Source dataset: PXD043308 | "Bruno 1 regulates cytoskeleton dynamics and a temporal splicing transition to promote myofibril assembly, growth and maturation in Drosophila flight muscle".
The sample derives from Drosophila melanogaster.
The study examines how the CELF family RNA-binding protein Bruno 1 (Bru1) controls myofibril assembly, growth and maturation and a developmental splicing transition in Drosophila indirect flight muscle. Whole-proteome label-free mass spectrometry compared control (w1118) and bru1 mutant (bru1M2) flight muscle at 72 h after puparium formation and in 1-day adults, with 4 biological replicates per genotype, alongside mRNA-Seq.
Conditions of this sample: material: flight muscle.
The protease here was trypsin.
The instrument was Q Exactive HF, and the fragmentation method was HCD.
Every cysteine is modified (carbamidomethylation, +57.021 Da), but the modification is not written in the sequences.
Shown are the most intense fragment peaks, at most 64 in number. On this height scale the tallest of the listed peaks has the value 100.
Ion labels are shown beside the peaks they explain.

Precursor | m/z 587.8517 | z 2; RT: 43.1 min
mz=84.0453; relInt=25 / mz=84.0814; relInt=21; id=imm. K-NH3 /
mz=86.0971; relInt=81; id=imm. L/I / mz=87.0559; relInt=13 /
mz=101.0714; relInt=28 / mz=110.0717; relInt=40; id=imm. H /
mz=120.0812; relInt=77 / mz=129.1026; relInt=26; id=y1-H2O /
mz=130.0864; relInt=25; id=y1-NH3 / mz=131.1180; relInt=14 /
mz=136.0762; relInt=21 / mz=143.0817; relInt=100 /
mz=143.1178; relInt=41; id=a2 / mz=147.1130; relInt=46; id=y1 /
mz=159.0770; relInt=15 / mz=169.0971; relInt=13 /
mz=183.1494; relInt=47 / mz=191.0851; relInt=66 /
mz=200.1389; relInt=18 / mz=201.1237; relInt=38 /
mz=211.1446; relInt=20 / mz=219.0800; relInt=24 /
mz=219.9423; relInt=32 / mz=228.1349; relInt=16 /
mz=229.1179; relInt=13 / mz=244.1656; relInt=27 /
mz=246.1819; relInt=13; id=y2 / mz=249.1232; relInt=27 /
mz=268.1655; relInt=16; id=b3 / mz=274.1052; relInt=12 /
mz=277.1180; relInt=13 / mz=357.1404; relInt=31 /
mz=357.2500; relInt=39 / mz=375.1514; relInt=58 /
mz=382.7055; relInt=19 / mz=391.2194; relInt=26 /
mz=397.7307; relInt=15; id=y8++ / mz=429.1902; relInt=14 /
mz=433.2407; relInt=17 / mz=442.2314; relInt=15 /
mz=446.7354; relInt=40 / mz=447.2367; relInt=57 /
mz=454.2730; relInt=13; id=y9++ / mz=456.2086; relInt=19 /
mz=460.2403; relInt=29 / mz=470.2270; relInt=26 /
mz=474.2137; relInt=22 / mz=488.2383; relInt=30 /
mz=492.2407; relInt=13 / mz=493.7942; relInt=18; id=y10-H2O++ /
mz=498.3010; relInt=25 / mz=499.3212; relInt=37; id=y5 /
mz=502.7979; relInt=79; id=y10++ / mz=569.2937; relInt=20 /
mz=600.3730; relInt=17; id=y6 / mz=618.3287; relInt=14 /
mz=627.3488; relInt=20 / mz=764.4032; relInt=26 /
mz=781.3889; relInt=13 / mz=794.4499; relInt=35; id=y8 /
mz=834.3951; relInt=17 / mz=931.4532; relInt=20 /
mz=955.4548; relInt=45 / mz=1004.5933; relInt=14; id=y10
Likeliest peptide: GIPLGHTPGVVK [very strong, 99%]
Formula: C54H91N15O14
Precursor mass error: +1.6 ppm
Intensity explained: 29%
Cleavages seen: 7 of 11
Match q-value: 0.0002
Protein's organism: Drosophila melanogaster
Precursor neutral mass: 1173.689 Da
Likely also present: SMSSYCTPLK, 2+, precursor 587.27. Ions: b2 219.0800, y3 357.2500, y5 618.3287, y6 781.3889, y8 955.4548